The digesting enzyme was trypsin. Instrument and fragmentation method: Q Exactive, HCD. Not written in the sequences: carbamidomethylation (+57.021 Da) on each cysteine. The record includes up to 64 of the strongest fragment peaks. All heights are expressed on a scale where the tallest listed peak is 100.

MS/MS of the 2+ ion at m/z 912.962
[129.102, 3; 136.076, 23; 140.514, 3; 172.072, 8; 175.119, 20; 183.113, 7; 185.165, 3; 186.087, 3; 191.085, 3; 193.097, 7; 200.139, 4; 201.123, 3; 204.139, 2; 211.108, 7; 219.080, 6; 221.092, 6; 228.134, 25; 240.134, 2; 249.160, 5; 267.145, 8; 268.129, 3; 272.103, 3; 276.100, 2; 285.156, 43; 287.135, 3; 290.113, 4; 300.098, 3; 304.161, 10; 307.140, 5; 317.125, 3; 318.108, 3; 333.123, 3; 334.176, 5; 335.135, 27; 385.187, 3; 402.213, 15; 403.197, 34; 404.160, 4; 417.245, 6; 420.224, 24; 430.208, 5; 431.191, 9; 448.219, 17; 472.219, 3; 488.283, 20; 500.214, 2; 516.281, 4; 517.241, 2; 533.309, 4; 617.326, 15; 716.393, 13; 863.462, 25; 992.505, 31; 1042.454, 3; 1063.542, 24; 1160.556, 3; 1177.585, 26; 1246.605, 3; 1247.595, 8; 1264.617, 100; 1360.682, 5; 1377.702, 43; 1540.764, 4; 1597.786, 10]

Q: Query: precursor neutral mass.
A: Neutral mass = 2 × (m/z − 1.00728) = 1823.909 Da.

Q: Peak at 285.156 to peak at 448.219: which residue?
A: The step is 163.063; tyrosine (Y) has residue mass 163.063 and matches it.

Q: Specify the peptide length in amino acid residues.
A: The peptide is 16 residues long.

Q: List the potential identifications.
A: LNGYISNAEFVEAIER
Chance of being right: 99%

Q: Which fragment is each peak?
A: 136.076 is Imm-Y, 172.072 is NG internal, 175.119 is y1, 183.113 is IS-H2O internal, 186.087 is NA internal, 193.097 is GY-CO internal, 200.139 is a2, 201.123 is IS internal, 211.108 is b2-NH3, 221.092 is GY internal, 228.134 is b2, 267.145 is b3-H2O, 268.129 is b3-NH3, 285.156 is b3, 287.135 is y2-NH3, 304.161 is y2, 334.176 is GYI internal, 335.135 is NGY internal, 417.245 is y3, 420.224 is a4, 430.208 is b4-H2O, 431.191 is b4-NH3, 448.219 is b4, 488.283 is y4, 617.326 is y5, 716.393 is y6, 863.462 is y7, 992.505 is y8, 1063.542 is y9, 1160.556 is y10-NH3, 1177.585 is y10, 1246.605 is y11-H2O, 1247.595 is y11-NH3, 1264.617 is y11, 1360.682 is y12-NH3, 1377.702 is y12, 1540.764 is y13, 1597.786 is y14

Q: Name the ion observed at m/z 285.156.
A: Peak m/z 285.156 -> b3: the first 3 residues (LNG), charge 1+.

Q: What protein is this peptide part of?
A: Thioredoxin reductase (Cthe_1946, A3DGT5, Acetivibrio thermocellus), residues 92 to 107.

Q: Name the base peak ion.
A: You are looking at y11 at m/z 1264.617, which corresponds to the last 11 residues (SNAEFVEAIER), charge 1+.